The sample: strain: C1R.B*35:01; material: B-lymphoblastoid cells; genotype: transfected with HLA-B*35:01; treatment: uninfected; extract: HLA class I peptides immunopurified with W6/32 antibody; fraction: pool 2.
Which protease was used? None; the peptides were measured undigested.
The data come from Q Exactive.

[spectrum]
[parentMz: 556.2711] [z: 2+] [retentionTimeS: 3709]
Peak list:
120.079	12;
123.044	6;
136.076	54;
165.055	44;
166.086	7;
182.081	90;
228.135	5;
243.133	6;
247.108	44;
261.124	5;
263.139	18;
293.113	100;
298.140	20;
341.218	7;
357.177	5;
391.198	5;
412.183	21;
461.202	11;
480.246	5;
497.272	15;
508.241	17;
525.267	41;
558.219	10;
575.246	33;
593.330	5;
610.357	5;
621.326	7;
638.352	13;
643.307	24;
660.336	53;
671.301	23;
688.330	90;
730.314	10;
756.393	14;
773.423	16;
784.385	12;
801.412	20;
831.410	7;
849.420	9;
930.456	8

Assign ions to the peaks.
y1 +Y (182.081); b2 +YP (261.124); b4 +AE (461.202); b5 +N (575.246); b6 +L (688.330); b7 +I (801.412); b8 +E (930.456); y2-H2O (293.113); b5-NH3 (558.219); b6-NH3 (671.301); b7-NH3 (784.385); a6 (660.336); a7 (773.423); internal NL (228.135); internal IE (243.133); internal PAE (298.140); internal NLI (341.218); internal ENL (357.177); internal PAEN (412.183); internal PAENL (525.267); internal PAENLI (638.352); immonium Y (136.076)

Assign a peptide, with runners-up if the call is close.
* YPAENLIEY: very strong, 99%

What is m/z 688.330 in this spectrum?
That peak, m/z 688.330, is b6: the first 6 residues (YPAENL), charge 1+.

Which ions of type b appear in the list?
b2, b4, b5, b6, b7 and b8.